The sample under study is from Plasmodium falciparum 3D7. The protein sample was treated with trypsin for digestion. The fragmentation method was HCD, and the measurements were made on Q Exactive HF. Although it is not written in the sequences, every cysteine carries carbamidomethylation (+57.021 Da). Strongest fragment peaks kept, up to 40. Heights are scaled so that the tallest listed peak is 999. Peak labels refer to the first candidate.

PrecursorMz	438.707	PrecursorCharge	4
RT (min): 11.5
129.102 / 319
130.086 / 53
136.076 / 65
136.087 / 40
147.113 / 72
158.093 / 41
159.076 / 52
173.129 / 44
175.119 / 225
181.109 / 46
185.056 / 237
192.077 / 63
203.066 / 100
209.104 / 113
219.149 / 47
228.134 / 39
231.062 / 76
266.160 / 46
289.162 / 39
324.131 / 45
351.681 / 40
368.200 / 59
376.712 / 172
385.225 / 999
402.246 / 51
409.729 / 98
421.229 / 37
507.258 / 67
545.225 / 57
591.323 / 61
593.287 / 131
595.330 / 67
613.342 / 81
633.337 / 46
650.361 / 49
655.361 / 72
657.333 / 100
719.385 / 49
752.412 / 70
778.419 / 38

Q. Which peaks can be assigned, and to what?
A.
175.119,y(1) +R
289.162,y(2) +N
402.246,y(3) +L
385.225,y(6)++ +PNR
507.258,y(8)++ +ED
593.287,y(10)++ +GD
657.333,y(11)++ +K
231.062,b(2) +DD
158.093,y(1)-NH3
655.361,y(5)-NH3
752.412,y(6)-NH3
376.712,y(6)-NH3++
203.066,a(2)
181.109,internal-AH-CO
209.104,internal-AH
228.134,internal-LN
266.160,internal-HK
324.131,internal-DAH
595.330,internal-PNRLN

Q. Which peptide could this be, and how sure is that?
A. DDAHKGDEDPNRLNR (0.99)

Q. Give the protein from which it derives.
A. Antigen UB05 (PF3D7_1038000.2, A0A143ZXE4), residues 102 to 116; number of other genes with the same peptide: 1.

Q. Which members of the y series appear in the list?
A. y1, y2, y3, y6, y8, y10 and y11.